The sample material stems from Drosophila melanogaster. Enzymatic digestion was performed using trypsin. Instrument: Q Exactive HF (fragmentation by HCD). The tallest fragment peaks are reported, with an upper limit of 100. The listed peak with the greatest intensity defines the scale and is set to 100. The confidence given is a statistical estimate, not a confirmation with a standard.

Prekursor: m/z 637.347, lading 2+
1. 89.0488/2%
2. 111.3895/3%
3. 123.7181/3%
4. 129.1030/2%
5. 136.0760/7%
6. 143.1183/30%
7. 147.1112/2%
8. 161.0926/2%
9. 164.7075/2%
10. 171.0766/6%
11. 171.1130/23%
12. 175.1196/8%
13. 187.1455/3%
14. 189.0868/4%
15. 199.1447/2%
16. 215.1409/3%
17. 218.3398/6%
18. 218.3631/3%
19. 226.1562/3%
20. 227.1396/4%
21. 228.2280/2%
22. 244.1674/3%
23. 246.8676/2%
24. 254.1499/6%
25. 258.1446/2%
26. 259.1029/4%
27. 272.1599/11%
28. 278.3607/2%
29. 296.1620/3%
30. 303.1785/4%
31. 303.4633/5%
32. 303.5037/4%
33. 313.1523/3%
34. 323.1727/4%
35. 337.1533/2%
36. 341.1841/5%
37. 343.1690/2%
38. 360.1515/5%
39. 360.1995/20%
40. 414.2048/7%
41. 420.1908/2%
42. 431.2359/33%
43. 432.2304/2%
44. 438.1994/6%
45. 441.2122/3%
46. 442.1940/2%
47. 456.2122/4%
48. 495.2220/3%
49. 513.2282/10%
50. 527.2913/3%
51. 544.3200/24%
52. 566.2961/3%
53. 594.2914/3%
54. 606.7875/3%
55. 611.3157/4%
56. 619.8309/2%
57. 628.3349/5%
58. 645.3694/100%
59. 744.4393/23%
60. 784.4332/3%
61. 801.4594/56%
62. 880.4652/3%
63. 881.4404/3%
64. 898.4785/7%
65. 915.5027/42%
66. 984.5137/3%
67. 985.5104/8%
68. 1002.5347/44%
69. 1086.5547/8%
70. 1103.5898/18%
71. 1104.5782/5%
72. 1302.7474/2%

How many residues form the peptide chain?
Peptide length = 13 residues.

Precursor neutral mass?
1272.679 Da = 2 × (m/z − 1.00728).

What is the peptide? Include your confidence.
GLTSNGVTLAGQR (confident, 99%)

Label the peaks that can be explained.
175.1196: y1 +R; 303.1785: y2 +Q; 360.1995: y3 +G; 431.2359: y4 +A; 544.3200: y5 +L; 645.3694: y6 +T; 744.4393: y7 +V; 801.4594: y8 +G; 915.5027: y9 +N; 1002.5347: y10 +S; 1103.5898: y11 +T; 171.1130: b2 +GL; 272.1599: b3 +T; 343.1690: y3-NH3; 527.2913: y5-NH3; 784.4332: y8-NH3; 898.4785: y9-NH3; 985.5104: y10-NH3; 1086.5547: y11-NH3; 254.1499: b3-H2O; 341.1841: b4-H2O; 456.2122: b5-NH3; 513.2282: b6-NH3; 611.3157: b7-H2O; 143.1183: a2; 244.1674: a3; 161.0926: TS-CO internal; 171.0766: TS-H2O internal; 187.1455: LT-CO internal; 189.0868: TS internal; 215.1409: LT internal; 258.1446: GVT internal; 259.1029: SNG internal; 360.1515: TSNG internal

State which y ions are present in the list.
y1, y2, y3, y4, y5, y6, y7, y8, y9, y10 and y11.